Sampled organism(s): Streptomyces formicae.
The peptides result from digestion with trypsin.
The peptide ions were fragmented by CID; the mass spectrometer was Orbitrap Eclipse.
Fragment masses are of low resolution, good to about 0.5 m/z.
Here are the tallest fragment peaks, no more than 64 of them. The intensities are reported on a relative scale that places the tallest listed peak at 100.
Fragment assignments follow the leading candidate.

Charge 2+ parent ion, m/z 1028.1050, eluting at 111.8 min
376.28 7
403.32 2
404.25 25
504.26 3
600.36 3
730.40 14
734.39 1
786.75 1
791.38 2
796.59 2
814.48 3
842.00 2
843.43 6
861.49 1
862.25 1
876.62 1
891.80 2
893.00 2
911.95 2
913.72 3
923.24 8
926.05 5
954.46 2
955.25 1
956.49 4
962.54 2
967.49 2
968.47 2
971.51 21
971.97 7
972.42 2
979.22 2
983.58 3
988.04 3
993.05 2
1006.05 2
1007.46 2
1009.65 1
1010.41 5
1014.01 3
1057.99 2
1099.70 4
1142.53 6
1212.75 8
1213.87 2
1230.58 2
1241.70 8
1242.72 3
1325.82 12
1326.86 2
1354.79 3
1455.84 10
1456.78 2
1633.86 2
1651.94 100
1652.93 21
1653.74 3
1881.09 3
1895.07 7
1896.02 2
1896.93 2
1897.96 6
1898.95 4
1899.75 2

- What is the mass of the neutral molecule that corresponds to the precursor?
  It is 2054.195 Da, since (m/z − 1.00728) × 2 gives that value.

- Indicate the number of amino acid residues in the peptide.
  16 residues.

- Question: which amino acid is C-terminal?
  It is arginine (R).

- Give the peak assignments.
  504.26,y4
730.40,y6 +PE
843.43,y7 +L
956.49,y8 +L
1142.53,y10 +DA
1241.70,y11 +V
1354.79,y12 +I
1455.84,y13 +T
1651.94,y15 +PV
404.25,b1 +[TMTpro]-V
600.36,b3 +PV
814.48,b5 +TI
913.72,b6 +V
1099.70,b8 +DA
1212.75,b9 +L
1325.82,b10 +L
1881.09,b15
796.59,b5-H2O
376.28,a1
1213.87,b9 isotope
1242.72,y11 isotope
1326.86,b10 isotope
1456.78,y13 isotope
1652.93,y15 isotope

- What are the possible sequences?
  #1 [TMTpro]-VPVTIVDALLPELTDR (prob. 99%)

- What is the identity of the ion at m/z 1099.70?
  The signal at m/z 1099.70 corresponds to b8, namely the first 8 residues (VPVTIVDA), charge 1+.

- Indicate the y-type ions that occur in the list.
  y4, y6, y7, y8, y10, y11, y12, y13 and y15.

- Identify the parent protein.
  Uncharacterized protein (KY5_4994c, A0A291QEH9), residues 344 to 359.

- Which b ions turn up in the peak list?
  b1, b3, b5, b6, b8, b9, b10 and b15.